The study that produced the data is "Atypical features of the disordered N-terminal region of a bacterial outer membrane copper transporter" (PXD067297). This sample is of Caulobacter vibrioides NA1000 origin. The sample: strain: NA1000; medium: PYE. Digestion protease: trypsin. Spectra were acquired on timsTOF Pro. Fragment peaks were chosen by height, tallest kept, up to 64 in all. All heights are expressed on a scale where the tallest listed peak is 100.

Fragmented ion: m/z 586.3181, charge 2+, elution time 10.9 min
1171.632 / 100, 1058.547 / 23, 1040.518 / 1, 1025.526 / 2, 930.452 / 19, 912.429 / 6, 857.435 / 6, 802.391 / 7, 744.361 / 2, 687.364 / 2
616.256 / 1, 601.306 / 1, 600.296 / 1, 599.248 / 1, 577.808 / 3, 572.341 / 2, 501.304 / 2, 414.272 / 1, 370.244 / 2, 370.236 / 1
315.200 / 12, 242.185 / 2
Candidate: IKQDDASVPAK
Chance of being right: 99%
Competing matches: none found
Modifications: none
Elemental formula: C50H86N14O18
Mass error: -2.4 ppm
Backbone bonds with an ion: 9 of 10
Source protein: Protease II PtrB (ptrB, A0A0H3C724)
Fragment ions: 315.200 -> y3+ +PAK | 414.272 -> y4+ +V | 501.304 -> y5+ +S | 572.341 -> y6+ +A | 687.364 -> y7+ +D | 802.391 -> y8+ +D | 930.452 -> y9+ +Q | 1058.547 -> y10+ +K | 242.185 -> b2+ +IK | 370.244 -> b3+ +Q | 600.296 -> b5+ +DD | 857.435 -> b8+ +ASV | 1025.526 -> b10+ +PA | 912.429 -> y9-H2O+ | 1040.518 -> y10-H2O+ | 577.808 -> precursor-NH3++ | 1171.632 -> precursor+